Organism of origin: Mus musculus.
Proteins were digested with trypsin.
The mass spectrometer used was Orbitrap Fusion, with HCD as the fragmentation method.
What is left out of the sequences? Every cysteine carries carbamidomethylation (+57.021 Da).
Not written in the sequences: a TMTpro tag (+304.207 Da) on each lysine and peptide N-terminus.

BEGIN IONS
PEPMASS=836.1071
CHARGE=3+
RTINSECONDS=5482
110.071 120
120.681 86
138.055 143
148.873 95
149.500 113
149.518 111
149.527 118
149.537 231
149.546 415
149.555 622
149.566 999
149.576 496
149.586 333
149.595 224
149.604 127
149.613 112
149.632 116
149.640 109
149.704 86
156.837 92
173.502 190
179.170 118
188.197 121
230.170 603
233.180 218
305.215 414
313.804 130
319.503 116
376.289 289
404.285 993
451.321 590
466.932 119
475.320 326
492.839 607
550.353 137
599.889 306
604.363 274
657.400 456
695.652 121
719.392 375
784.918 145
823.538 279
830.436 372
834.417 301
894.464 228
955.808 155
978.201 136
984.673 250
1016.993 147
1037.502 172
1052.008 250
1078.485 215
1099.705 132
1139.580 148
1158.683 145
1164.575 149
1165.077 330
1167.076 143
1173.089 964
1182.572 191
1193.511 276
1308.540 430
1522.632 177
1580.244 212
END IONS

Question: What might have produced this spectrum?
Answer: {"VAEDDEDDDVDTKK": "firm"}

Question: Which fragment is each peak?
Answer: 451.321 is y1; 984.673 is y3; 492.839 is y3++; 1099.705 is y4; 550.353 is y4++; 599.889 is y5++; 657.400 is y6++; 894.464 is y10++; 1052.008 is y13++; 404.285 is b1; 475.320 is b2; 604.363 is b3; 719.392 is b4; 834.417 is b5; 1078.485 is b7; 1193.511 is b8; 1308.540 is b9; 1522.632 is b11; 376.289 is a1; 830.436 is precursor-NH3+++; 305.215 is intact tag

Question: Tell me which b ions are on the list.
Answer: b1, b2, b3, b4, b5, b7, b8, b9 and b11.

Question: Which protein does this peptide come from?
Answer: Prothymosin alpha (Ptma, P26350), residues 91 to 104; it is shared, with other genes numbering 1.

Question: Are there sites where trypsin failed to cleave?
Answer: The number of missed sites is 1: after K13.